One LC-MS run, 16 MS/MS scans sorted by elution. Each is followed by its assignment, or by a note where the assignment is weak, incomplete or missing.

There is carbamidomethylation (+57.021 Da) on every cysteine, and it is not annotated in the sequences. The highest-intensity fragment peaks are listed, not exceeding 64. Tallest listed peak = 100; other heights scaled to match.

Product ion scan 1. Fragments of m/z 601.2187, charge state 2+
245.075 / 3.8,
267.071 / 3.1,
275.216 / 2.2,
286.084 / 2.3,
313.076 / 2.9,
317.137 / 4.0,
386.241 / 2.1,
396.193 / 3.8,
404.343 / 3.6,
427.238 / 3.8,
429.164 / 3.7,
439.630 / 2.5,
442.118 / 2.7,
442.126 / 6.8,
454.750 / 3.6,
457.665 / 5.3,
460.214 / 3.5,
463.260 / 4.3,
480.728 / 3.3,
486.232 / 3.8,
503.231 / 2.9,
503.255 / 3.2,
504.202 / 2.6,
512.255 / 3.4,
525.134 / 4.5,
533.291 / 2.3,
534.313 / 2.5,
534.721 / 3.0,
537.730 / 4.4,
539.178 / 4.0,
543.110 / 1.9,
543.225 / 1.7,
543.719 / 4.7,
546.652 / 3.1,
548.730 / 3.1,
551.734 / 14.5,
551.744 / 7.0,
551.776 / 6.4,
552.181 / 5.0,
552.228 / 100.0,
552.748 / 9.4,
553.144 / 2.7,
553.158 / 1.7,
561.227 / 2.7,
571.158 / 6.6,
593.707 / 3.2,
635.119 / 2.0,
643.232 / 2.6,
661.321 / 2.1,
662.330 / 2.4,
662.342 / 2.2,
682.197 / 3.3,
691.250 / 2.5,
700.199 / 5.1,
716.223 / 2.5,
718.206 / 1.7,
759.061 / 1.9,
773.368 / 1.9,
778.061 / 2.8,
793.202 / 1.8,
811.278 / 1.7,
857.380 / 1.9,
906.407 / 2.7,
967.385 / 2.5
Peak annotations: none made
Putative peptide: unassigned
Precursor neutral mass: 1200.423 Da

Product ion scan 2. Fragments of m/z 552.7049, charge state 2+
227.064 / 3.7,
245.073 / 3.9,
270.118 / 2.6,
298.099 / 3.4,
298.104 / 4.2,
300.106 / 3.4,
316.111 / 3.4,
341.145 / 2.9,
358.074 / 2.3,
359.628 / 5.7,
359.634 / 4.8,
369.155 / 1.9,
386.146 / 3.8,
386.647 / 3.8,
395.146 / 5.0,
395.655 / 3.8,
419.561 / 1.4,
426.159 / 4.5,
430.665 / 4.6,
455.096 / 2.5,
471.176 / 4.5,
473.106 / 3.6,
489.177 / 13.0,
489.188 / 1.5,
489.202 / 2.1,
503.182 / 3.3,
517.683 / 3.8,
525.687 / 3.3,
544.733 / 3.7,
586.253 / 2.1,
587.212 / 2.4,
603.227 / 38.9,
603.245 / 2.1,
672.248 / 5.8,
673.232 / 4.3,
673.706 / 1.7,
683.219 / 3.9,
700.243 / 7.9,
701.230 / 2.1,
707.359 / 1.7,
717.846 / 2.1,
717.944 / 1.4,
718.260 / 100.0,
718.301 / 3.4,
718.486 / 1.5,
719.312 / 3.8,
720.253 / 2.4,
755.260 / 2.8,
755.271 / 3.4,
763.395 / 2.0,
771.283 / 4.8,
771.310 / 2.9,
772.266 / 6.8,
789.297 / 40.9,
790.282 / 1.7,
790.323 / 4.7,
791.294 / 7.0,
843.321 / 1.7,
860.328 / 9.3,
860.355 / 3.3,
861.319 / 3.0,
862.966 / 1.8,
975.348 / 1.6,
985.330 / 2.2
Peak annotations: none made
Putative peptide: unidentified
Precursor neutral mass: 1103.395 Da

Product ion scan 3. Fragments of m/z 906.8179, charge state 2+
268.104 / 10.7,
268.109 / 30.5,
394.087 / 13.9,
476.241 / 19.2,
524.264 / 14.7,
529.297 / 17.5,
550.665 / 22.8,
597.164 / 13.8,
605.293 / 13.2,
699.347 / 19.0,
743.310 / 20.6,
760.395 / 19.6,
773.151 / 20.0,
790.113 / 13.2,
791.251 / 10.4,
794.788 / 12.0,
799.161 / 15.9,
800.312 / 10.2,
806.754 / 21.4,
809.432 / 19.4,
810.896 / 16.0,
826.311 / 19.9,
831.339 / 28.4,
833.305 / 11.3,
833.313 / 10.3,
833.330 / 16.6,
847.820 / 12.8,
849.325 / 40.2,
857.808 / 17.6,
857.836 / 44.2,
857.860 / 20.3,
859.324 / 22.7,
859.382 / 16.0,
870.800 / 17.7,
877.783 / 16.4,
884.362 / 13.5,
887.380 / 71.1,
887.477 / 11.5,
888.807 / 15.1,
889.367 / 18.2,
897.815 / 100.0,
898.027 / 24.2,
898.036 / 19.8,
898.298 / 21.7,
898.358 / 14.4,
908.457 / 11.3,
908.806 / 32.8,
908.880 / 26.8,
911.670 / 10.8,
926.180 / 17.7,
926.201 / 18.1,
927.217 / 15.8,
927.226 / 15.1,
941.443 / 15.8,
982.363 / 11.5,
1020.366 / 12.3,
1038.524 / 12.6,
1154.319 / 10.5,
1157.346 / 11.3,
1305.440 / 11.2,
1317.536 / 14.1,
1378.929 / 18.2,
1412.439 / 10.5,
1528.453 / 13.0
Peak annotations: none made
Putative peptide: not identified
Precursor neutral mass: 1811.621 Da

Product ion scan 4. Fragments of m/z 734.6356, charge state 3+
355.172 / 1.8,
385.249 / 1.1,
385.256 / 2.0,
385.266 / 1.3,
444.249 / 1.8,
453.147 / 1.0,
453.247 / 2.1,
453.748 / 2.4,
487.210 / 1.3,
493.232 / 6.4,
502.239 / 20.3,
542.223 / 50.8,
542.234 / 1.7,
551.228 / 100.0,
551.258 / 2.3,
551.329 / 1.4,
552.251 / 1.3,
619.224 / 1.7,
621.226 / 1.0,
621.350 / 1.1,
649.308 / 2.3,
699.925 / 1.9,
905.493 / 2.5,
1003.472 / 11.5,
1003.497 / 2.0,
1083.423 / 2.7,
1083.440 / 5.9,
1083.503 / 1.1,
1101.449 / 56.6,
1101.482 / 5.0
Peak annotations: none made
Putative peptide: no peptide assigned
Precursor neutral mass: 2200.885 Da

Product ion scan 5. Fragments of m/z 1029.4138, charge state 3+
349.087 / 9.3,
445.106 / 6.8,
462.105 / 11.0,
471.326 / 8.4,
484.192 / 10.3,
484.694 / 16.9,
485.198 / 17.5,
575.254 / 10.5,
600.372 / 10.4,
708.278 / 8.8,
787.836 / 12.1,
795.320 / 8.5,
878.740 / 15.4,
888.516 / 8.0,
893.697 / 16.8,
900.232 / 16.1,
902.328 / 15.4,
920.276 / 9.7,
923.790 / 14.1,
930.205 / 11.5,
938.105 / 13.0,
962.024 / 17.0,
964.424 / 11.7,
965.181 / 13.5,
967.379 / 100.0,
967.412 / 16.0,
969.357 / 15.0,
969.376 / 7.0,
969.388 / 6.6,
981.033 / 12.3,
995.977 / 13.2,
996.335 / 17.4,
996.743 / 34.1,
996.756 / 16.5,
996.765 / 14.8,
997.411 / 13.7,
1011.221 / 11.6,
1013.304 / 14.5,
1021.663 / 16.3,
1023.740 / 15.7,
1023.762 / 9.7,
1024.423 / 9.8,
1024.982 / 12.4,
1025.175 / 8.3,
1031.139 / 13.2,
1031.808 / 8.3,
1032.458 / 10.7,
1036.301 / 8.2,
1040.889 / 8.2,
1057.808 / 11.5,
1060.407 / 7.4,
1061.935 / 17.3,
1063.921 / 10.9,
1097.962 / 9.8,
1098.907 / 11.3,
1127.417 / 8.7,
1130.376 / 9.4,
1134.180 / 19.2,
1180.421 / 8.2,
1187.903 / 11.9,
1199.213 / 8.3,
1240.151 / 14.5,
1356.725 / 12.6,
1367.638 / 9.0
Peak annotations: none made
Putative peptide: no confident match
Precursor neutral mass: 3085.220 Da

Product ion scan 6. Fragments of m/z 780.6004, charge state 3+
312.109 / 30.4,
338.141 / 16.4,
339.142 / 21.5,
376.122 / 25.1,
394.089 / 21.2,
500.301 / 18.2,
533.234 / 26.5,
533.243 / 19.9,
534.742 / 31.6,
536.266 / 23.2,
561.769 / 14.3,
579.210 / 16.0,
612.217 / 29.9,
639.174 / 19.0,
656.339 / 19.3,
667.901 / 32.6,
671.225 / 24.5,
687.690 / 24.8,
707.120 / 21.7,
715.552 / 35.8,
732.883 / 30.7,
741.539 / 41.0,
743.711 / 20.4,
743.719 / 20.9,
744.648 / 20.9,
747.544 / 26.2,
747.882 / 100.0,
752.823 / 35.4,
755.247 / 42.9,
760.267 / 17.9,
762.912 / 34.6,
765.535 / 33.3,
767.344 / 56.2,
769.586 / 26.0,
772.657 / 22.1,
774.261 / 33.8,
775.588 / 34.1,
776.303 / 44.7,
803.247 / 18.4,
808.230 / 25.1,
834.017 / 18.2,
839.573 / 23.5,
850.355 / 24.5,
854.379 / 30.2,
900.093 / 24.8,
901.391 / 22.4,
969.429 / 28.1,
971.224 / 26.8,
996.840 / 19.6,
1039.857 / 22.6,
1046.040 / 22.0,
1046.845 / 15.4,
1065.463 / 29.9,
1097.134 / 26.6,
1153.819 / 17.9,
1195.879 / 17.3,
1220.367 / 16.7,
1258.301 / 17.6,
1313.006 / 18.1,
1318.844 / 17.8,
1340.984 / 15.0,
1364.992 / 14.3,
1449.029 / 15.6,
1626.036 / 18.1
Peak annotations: none made
Putative peptide: no reliable match
Precursor neutral mass: 2338.779 Da

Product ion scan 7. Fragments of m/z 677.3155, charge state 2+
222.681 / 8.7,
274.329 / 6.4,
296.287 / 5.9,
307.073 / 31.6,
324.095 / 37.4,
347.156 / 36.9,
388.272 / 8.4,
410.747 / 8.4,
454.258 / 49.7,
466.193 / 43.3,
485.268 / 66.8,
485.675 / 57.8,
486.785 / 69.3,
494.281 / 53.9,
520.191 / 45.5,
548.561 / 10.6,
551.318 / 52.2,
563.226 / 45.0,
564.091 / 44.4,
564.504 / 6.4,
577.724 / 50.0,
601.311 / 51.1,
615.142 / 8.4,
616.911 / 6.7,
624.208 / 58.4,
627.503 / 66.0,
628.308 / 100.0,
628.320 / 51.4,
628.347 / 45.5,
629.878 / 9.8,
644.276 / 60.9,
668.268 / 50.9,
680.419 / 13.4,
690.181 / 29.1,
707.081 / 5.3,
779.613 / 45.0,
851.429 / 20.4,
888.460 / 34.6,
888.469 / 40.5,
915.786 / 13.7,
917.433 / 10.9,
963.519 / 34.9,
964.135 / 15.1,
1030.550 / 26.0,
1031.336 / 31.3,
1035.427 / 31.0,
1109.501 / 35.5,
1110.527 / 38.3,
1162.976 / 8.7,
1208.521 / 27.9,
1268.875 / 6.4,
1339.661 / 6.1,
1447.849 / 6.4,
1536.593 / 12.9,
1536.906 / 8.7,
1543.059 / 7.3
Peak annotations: none made
Putative peptide: no confident match
Precursor neutral mass: 1352.616 Da

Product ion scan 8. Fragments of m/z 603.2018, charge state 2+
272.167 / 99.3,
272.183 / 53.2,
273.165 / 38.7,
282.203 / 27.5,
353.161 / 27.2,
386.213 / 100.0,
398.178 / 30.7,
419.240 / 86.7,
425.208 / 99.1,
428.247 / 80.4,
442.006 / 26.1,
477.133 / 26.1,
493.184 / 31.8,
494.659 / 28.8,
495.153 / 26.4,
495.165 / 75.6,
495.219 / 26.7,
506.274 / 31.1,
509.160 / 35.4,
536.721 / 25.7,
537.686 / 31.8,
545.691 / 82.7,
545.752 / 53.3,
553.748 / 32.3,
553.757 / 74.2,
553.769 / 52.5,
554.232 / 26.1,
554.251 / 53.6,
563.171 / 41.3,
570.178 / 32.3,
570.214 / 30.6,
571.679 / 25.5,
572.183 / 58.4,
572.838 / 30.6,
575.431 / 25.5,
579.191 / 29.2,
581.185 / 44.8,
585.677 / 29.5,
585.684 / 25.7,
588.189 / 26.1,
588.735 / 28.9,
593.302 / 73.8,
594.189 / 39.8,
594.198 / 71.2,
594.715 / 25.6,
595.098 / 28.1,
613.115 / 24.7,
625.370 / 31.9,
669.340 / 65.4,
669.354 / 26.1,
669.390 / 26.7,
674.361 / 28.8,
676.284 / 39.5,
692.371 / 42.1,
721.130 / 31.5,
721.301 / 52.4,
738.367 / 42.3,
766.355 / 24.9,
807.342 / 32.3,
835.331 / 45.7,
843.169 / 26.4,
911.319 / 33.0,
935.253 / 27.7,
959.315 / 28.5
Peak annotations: none made
Putative peptide: no reliable match
Precursor neutral mass: 1204.389 Da

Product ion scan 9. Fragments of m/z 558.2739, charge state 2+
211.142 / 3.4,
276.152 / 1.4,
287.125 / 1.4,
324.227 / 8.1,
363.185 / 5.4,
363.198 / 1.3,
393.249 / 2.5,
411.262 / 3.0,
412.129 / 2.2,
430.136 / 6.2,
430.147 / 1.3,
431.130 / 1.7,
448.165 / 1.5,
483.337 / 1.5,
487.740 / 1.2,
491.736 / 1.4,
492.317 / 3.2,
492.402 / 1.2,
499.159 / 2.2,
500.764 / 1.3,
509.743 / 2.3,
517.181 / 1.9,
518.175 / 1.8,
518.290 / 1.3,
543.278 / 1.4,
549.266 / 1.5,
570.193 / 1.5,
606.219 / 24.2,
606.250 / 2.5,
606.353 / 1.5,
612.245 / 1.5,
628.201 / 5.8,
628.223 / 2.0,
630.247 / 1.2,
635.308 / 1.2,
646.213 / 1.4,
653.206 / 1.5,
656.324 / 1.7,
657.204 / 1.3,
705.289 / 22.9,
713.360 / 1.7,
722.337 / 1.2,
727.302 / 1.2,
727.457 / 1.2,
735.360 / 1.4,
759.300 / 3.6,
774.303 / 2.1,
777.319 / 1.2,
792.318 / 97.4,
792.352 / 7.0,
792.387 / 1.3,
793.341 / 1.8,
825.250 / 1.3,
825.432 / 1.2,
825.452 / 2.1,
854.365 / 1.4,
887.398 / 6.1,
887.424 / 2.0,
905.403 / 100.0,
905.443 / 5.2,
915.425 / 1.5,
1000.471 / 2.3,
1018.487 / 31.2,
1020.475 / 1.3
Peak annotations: none made
Putative peptide: unknown
Precursor neutral mass: 1114.533 Da

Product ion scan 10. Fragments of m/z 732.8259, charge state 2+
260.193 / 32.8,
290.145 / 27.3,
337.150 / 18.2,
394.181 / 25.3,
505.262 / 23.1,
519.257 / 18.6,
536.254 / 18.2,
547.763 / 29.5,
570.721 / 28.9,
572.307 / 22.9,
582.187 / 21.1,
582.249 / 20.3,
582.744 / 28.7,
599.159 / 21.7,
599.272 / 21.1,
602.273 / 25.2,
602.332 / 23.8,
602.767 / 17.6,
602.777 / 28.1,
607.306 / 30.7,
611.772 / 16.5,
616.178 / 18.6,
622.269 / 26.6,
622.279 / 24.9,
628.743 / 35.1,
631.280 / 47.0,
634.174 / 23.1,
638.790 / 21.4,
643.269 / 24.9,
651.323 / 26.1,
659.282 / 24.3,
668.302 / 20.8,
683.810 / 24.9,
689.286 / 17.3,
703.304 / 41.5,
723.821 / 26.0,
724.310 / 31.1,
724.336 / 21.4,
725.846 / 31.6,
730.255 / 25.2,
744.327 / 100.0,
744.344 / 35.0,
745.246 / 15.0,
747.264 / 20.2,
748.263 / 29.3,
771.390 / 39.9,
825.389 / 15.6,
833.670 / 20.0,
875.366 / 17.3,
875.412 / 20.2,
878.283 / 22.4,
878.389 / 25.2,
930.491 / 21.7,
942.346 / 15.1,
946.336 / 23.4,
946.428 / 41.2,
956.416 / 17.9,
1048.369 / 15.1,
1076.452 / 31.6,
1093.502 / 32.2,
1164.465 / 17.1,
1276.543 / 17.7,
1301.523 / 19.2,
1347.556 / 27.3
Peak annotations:
582.249 y10²⁺
638.790 y11²⁺
703.304 b7-H2O
723.821 prec-H2O²⁺
724.310 prec-NH3²⁺
744.327 y6
875.366 y7
1076.452 y9
1276.543 y11
1301.523 b12-NH3
Putative peptide: STLSSNMPY[+79.9663]GLSK - tentative
Precursor neutral mass: 1463.637 Da

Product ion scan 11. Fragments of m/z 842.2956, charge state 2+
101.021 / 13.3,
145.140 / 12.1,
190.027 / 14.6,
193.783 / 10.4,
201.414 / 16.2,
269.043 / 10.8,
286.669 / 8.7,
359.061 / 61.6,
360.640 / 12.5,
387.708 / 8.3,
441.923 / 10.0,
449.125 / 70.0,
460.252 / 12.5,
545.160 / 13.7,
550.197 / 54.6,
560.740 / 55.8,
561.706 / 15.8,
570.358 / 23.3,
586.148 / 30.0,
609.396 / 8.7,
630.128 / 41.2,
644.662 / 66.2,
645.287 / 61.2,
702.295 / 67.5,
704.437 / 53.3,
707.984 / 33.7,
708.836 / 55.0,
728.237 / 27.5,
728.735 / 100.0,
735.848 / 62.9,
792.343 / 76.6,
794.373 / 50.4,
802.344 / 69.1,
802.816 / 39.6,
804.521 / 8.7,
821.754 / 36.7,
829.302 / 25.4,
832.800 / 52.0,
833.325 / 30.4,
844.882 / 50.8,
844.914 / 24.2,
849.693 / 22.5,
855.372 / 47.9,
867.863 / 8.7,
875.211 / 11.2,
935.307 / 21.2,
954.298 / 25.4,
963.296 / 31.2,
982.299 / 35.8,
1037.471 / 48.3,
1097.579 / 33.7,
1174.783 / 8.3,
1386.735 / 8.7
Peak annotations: none made
Putative peptide: unassigned
Precursor neutral mass: 1682.577 Da

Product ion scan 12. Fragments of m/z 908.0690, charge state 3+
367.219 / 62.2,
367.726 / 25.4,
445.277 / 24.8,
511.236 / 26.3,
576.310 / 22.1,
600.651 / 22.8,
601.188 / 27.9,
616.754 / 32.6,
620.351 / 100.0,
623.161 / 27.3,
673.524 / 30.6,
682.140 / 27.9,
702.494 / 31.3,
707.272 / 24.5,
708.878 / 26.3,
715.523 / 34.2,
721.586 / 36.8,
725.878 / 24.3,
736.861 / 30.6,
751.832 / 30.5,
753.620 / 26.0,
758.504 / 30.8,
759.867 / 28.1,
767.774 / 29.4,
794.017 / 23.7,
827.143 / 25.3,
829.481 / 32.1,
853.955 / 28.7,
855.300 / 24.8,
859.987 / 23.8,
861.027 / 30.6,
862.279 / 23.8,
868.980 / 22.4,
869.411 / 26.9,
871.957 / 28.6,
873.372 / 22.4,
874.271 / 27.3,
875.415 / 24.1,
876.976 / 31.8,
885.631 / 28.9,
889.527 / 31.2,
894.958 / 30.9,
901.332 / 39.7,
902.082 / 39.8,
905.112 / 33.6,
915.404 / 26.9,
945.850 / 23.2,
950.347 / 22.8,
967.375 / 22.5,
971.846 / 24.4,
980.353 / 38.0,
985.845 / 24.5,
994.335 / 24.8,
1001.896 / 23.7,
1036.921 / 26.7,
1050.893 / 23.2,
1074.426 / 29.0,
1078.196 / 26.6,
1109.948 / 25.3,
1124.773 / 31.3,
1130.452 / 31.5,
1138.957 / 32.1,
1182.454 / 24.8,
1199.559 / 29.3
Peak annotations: none made
Putative peptide: unassigned
Precursor neutral mass: 2721.185 Da

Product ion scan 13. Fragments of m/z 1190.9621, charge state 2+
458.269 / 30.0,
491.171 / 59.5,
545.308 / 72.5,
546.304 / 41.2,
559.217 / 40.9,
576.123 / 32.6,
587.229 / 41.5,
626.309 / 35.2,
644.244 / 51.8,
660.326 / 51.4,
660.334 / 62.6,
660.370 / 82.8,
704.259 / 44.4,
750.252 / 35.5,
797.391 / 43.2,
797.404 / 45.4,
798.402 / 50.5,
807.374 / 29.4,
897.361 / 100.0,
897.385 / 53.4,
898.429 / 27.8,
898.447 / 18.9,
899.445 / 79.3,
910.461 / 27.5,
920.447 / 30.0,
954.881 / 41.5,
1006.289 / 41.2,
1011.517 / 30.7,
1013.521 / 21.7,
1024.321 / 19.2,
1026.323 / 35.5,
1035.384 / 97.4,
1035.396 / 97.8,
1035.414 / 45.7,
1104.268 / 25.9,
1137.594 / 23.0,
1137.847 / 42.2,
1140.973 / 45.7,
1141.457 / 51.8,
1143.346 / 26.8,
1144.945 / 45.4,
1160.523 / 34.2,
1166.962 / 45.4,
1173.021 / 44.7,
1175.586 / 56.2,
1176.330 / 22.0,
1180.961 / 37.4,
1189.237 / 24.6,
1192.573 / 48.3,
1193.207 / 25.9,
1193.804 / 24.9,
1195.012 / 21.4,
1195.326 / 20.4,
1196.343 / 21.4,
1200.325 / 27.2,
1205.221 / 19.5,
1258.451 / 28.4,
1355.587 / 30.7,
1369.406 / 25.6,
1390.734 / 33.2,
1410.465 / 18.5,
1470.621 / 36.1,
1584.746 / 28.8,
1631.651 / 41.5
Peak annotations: none made
Putative peptide: no peptide assigned
Precursor neutral mass: 2379.910 Da

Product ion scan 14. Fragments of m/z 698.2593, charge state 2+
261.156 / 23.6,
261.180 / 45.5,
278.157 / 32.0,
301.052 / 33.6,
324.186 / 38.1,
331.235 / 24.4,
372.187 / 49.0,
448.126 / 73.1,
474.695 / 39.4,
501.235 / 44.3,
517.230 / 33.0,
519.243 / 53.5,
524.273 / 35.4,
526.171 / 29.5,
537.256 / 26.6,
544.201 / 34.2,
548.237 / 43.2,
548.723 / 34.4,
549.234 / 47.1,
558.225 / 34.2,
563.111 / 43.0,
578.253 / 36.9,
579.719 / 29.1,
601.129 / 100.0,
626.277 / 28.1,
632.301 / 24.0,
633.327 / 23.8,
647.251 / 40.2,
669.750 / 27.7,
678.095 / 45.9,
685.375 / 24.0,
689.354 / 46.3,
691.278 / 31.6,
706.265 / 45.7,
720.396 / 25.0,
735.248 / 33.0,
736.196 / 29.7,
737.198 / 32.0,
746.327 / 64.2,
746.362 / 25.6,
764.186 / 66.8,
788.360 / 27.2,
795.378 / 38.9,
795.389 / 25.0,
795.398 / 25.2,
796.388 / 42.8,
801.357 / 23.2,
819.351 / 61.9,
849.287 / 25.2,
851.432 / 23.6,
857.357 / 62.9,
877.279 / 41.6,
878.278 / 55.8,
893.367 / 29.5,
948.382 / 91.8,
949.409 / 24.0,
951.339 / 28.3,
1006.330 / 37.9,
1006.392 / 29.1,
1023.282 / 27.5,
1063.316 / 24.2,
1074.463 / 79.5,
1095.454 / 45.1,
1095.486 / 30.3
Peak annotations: none made
Putative peptide: unassigned
Precursor neutral mass: 1394.504 Da

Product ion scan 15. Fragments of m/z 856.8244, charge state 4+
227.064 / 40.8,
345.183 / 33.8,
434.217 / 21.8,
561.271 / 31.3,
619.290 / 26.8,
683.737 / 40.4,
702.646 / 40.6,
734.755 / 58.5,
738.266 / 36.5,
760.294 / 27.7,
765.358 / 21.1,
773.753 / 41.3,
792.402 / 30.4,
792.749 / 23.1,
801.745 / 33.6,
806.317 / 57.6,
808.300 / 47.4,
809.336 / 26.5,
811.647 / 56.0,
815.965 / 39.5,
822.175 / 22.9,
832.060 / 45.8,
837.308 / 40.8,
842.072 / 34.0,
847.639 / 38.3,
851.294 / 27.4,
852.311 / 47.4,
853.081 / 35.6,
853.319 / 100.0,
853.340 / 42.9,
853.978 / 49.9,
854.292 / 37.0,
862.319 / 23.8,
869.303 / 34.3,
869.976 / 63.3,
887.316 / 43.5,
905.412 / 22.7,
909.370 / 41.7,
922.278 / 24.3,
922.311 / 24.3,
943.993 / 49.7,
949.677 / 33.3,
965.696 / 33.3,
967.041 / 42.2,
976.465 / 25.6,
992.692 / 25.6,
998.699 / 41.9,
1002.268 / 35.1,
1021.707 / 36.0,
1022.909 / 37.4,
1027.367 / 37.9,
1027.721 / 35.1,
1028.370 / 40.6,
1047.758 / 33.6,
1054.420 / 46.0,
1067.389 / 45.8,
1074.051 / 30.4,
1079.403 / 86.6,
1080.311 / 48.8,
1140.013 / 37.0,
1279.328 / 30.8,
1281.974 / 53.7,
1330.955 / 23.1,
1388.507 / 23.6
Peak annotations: none made
Putative peptide: unidentified
Precursor neutral mass: 3423.268 Da

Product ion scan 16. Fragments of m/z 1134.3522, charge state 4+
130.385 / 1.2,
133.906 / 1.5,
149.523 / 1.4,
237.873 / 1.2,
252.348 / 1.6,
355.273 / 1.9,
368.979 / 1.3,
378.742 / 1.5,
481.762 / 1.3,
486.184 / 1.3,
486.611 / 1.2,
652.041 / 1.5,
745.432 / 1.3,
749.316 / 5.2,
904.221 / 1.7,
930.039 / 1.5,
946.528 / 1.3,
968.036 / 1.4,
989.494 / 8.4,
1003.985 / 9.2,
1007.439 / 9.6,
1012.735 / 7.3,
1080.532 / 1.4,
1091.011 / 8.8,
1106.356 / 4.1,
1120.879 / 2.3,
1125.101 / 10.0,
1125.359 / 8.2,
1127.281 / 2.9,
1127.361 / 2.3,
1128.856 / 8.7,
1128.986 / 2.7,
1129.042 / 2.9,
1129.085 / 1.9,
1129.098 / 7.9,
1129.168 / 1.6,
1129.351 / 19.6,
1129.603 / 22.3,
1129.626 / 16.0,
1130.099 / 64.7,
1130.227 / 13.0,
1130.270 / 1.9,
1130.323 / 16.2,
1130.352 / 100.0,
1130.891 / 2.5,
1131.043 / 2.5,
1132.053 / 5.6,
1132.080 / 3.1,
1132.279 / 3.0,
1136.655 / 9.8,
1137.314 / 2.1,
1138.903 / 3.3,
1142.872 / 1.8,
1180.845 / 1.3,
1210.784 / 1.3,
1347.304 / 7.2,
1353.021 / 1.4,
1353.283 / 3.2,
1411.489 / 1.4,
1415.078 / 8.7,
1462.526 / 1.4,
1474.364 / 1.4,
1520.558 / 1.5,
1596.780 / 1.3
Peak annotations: none made
Putative peptide: unassigned
Precursor neutral mass: 4533.380 Da

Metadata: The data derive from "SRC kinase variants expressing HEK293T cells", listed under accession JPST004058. Sample species: Homo sapiens. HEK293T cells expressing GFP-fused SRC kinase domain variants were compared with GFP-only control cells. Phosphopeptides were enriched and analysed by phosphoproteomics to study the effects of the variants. Conditions of this sample: strain: HEK293T; material: cell lysate; extract: TiO2 phosphopeptide enrichment. Protease used: trypsin.